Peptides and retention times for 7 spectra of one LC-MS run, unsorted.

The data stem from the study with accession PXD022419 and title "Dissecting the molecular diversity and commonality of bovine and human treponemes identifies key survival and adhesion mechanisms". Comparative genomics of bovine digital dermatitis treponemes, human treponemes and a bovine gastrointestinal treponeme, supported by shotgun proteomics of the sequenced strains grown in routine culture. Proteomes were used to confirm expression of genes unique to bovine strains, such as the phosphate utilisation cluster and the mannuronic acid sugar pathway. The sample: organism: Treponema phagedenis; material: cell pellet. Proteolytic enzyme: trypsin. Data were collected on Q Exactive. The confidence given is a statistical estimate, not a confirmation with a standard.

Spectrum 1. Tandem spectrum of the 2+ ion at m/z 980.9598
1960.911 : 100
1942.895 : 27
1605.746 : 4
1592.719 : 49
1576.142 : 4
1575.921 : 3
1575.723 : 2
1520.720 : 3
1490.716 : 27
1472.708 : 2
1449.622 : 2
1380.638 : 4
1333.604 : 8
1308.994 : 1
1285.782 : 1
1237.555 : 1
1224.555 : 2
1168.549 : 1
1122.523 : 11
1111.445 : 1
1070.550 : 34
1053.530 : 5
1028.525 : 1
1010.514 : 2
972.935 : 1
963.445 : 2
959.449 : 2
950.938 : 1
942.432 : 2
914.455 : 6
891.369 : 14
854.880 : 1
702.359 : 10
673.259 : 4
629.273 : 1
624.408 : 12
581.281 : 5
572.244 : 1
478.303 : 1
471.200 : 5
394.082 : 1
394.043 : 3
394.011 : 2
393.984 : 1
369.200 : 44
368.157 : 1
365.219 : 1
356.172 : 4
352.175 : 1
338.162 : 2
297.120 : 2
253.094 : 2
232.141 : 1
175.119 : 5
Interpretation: AFHDTGFDGYIRPDHGR - very strong
Peaks accounted for: 1960.911 [p] | 1592.719 [b14] | 369.200 [y3] | 1070.550 [y9] | 1490.716 [y13] | 891.369 [b8] | 471.200 [b4] | 581.281 [y5] | 1053.530 [y9-NH3] | 175.119 [y1] | 356.172 [b3] | 1605.746 [y14] | 1380.638 [b12] | 253.094 [int. HD] | 1472.708 [y13-H2O] | 338.162 [b3-H2O] | 1224.555 [b11] | 1168.549 [y10-NH3] | 1111.445 [b10] | 629.273 [b6] | 352.175 [y3-NH3] | 232.141 [y2] | 572.244 [b5]
Eluted at 36.3 min

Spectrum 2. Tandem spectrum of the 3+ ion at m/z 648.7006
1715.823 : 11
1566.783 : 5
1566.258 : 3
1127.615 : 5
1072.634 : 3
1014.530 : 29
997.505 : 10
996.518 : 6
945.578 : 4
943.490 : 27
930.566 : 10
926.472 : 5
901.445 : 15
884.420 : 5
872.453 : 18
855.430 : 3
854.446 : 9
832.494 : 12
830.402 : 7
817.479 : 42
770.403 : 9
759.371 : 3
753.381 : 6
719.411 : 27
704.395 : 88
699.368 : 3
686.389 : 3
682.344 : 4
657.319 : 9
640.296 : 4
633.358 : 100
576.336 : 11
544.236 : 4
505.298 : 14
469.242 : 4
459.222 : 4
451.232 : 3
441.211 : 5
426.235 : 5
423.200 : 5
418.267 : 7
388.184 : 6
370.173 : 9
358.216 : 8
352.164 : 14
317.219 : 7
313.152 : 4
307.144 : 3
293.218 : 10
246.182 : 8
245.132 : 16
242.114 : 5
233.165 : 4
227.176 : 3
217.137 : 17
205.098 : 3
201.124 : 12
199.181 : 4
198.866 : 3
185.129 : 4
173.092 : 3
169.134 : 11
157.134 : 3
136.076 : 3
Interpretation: IMLLNDTAAALLAGASTAVK - very strong
Peaks accounted for: 633.358 [y7] | 704.395 [y8] | 817.479 [y9] | 1014.530 [b10] | 943.490 [b9] | 872.453 [b8] | 217.137 [a2] | 245.132 [b2] | 505.298 [y5] | 201.124 [y4-NH3²⁺] | 576.336 [y6] | 930.566 [y10] | 997.505 [b10-NH3] | 854.446 [b8-H2O] | 246.182 [y2] | 358.216 [b3] | 317.219 [y3] | 418.267 [y4] | 996.518 [b10-H2O] | 1127.615 [b11] | 926.472 [b9-NH3] | 199.181 [int. LL-CO] | 185.129 [int. AL] | 157.134 [int. AL-CO] | 227.176 [int. LL] | 686.389 [y8-H2O] | 173.092 [int. TA] | 855.430 [b8-NH3] | 1072.634 [y12]
Looks chimeric with: GFFILPSQLFK (2+), giving 205.098 [b2] | 352.164 [b3] | 719.411 [y6] | 832.494 [y7] | 945.578 [y8]
Eluted at 77.9 min

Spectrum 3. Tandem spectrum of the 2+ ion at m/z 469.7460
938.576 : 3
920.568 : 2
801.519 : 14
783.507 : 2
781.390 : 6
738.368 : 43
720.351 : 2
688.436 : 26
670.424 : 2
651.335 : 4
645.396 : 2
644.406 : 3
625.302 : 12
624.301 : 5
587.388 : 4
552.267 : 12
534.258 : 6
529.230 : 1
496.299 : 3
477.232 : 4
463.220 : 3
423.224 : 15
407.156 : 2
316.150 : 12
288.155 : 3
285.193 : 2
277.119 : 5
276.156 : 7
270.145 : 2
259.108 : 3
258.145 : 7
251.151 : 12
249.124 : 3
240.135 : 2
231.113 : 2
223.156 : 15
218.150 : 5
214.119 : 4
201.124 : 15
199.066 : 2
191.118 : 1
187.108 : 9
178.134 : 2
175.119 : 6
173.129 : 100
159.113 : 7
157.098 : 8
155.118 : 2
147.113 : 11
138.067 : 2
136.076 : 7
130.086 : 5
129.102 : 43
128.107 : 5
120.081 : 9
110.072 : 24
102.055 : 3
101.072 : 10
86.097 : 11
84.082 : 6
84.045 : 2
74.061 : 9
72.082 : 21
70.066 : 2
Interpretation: TVSVEFEK - very strong
Peaks accounted for: 173.129 [a2] | 738.368 [y6] | 129.102 [y1-H2O] | 72.082 [imm(V)] | 423.224 [y3] | 201.124 [b2] | 316.150 [int. SVE] | 552.267 [y4] | 147.113 [y1] | 187.108 [int. VS] | 74.061 [a1] | 120.081 [imm(F)] | 159.113 [int. VS-CO] | 258.145 [y2-H2O] | 276.156 [y2] | 534.258 [y4-H2O] | 84.082 [imm(K-NH3)] | 277.119 [int. EF] | 130.086 [y1-NH3] | 651.335 [y5] | 249.124 [int. EF-CO] | 102.055 [imm(E)] | 463.220 [int. SVEF] | 259.108 [int. EF-H2O] | 288.155 [b3] | 84.045 [imm(E-H2O)] | 270.145 [b3-H2O] | 720.351 [y6-H2O]
Eluted at 34.3 min

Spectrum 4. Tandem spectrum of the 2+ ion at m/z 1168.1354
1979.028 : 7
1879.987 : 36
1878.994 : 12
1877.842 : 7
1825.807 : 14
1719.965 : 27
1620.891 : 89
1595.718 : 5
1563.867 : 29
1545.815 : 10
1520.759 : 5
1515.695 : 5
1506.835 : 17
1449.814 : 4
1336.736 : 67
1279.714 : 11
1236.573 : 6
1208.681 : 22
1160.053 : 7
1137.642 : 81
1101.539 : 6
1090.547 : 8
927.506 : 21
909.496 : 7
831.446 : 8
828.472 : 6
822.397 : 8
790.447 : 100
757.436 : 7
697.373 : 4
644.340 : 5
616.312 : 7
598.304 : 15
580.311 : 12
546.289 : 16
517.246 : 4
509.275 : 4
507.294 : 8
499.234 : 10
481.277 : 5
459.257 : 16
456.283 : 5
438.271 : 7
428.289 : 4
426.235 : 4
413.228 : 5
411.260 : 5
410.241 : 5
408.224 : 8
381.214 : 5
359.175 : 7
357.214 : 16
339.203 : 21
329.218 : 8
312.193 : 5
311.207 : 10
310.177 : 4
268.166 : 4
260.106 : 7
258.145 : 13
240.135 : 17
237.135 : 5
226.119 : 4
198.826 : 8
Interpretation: VGTVVC(cam)VGGGIGAAPLHPIAQAYK - very strong
Peaks accounted for: 790.447 [y7] | 1620.891 [y17] | 1137.642 [y10] | 1336.736 [y13] | 1879.987 [y19] | 1563.867 [y16] | 1719.965 [y18] | 1208.681 [y11] | 927.506 [y8] | 339.203 [b4-H2O] | 240.135 [b3-H2O] | 1506.835 [y15] | 357.214 [b4] | 598.304 [b6-H2O] | 258.145 [b3] | 580.311 [y5] | 1279.714 [y12] | 1545.815 [b17] | 329.218 [a4] | 359.175 [int. VVC(cam)] | 616.312 [b6] | 260.106 [int. VC(cam)] | 438.271 [b5-H2O] | 456.283 [b5] | 644.340 [int. PIAQAY] | 381.214 [y3] | 410.241 [int. PIAQ] | 481.277 [int. PIAQA] | 428.289 [a5] | 509.275 [y4] | 310.177 [y2] | 1449.814 [y14] | 697.373 [b7-H2O]
Eluted at 51.9 min

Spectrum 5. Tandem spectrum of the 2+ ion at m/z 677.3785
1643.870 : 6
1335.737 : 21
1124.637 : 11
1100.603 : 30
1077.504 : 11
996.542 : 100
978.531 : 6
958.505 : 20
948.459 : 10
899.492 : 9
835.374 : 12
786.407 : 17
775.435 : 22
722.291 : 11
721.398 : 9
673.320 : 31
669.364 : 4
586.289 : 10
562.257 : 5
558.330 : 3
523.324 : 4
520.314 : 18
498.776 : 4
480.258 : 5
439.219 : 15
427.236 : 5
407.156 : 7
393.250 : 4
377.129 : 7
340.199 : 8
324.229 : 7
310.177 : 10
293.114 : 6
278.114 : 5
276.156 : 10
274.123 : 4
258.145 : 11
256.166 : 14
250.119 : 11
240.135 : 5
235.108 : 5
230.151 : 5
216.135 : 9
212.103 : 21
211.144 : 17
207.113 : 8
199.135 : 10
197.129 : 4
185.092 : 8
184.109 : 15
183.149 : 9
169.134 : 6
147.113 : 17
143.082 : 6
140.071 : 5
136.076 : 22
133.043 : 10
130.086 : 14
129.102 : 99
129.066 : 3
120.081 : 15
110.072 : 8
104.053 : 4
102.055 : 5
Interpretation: QTKPLISFYEK - very strong
Peaks accounted for: 996.542 [y8] | 129.102 [y1-H2O] | 673.320 [y5] | 136.076 [imm(Y)] | 212.103 [b2-H2O] | 147.113 [y1] | 786.407 [y6] | 439.219 [y3] | 120.081 [imm(F)] | 130.086 [y1-NH3] | 258.145 [y2-H2O] | 1124.637 [y9] | 586.289 [y4] | 276.156 [y2] | 899.492 [y7] | 721.398 [int. PLISFY] | 340.199 [b3-H2O] | 324.229 [int. PLI] | 978.531 [y8-H2O] | 102.055 [imm(E)] | 498.776 [y8²⁺] | 558.330 [int. PLISF]
Eluted at 41.4 min

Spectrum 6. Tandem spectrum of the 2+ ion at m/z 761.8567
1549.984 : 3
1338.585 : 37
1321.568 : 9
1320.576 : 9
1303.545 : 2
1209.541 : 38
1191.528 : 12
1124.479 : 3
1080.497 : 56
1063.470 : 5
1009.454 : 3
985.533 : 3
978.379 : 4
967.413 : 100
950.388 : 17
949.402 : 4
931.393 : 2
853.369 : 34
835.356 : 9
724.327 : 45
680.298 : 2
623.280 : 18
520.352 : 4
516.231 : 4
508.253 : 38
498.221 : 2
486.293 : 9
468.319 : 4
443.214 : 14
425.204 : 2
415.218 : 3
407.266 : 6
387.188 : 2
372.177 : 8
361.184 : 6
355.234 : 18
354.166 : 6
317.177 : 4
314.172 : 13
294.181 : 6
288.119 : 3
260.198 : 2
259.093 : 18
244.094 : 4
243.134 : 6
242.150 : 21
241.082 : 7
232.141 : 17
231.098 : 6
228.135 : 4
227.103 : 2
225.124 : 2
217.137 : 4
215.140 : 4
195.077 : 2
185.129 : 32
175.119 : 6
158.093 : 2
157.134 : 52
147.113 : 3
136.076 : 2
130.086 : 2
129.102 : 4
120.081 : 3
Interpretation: AIEELNETDFEGR - very strong
Peaks accounted for: 967.413 [y8] | 1080.497 [y9] | 157.134 [a2] | 724.327 [y6] | 1209.541 [y10] | 508.253 [y4] | 1338.585 [y11] | 853.369 [y7] | 185.129 [b2] | 623.280 [y5] | 259.093 [int. EE] | 950.388 [y8-NH3] | 232.141 [y2] | 443.214 [b4] | 314.172 [b3] | 1191.528 [y10-H2O] | 1321.568 [y11-NH3] | 835.356 [y7-H2O] | 1320.576 [y11-H2O] | 372.177 [int. IEE] | 241.082 [int. EE-H2O] | 175.119 [y1] | 361.184 [y3] | 243.134 [int. IE] | 354.166 [int. IEE-H2O] | 231.098 [int. ET] | 1063.470 [y9-NH3] | 228.135 [int. LN] | 949.402 [y8-H2O] | 215.140 [int. IE-CO] | 244.094 [int. NE] | 415.218 [a4] | 120.081 [imm(F)] | 225.124 [int. IE-H2O] | 158.093 [y1-NH3] | 425.204 [b4-H2O]
Eluted at 47.3 min

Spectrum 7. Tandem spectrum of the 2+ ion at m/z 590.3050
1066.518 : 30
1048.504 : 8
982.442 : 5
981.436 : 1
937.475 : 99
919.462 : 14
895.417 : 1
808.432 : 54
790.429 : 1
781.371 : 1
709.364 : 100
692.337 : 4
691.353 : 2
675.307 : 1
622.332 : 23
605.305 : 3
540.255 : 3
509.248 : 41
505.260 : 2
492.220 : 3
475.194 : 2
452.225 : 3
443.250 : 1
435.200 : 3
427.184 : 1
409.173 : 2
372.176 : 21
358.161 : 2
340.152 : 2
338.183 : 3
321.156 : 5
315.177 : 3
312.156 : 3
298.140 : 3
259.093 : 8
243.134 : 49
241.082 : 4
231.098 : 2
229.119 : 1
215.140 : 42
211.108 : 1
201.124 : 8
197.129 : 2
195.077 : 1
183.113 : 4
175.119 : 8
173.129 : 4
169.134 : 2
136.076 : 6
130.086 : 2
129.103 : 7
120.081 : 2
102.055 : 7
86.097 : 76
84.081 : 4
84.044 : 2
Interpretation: IEEVSLGNYR - very strong
Peaks accounted for: 709.364 [y6] | 937.475 [y8] | 86.097 [imm(L/I)] | 808.432 [y7] | 243.134 [b2] | 215.140 [a2] | 509.248 [y4] | 1066.518 [y9] | 622.332 [y5] | 372.176 [b3] | 919.462 [y8-H2O] | 259.093 [int. EE] | 1048.504 [y9-H2O] | 201.124 [int. SL] | 175.119 [y1] | 102.055 [imm(E)] | 136.076 [imm(Y)] | 321.156 [y2-NH3] | 183.113 [int. SL-H2O] | 692.337 [y6-NH3] | 173.129 [int. SL-CO] | 241.082 [int. EE-H2O] | 492.220 [y4-NH3] | 605.305 [y5-NH3] | 435.200 [y3-NH3] | 338.183 [y2] | 452.225 [y3] | 340.152 [int. EEV-H2O] | 358.161 [int. EEV] | 84.044 [imm(E-H2O)] | 231.098 [int. EE-CO] | 691.353 [y6-H2O] | 229.119 [int. EV] | 211.108 [int. EV-H2O]
Eluted at 42.3 min